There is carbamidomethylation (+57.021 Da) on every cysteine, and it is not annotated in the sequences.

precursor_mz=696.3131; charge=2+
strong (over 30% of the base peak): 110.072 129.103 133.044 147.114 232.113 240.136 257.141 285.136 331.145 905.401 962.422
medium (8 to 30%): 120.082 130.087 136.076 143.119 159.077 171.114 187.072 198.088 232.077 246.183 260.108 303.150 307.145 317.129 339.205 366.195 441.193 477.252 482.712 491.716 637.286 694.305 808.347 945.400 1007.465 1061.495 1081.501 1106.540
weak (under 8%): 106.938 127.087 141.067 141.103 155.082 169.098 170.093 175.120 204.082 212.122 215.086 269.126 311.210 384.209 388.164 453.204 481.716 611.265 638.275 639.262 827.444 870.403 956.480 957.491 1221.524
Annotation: 129.10: y1-H2O, 130.09: y1-NH3, 133.04: imm C(cam), 143.12: a2, 147.11: y1, 171.11: b2, 269.13: internal GPN, 303.15: a3, 307.15: y2, 317.13: internal CVG, 331.15: b3, 388.16: internal ACVG, 453.20: y8++, 477.25: y4, 481.72: y9++, 611.27: y11++, 637.29: y5, 638.28: y12-NH3++, 694.31: y6, 808.35: y7, 905.40: y8, 945.40: y9-NH3, 962.42: y9, 1061.50: y10, 1221.52: y11
Peptide matches:
- VACVGPNGCGLCK | good, 90%
PTMs: only the fixed ones; Theoretical neutral mass: 1390.6156 Da; Precursor mass error: -2.8 ppm; Matched intensity: 51%; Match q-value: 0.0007; Protein match: Adh5p (ADH5, A0A1D8PS45); Taxon: Candida albicans

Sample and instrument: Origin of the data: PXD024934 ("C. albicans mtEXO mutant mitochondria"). Material from Candida albicans was analysed. Conditions of this sample: material: isolated mitochondria; extract: FASP trypsin digest. Cleavage enzyme: trypsin. The peptide ions were fragmented by HCD; the mass spectrometer was LTQ Orbitrap Elite.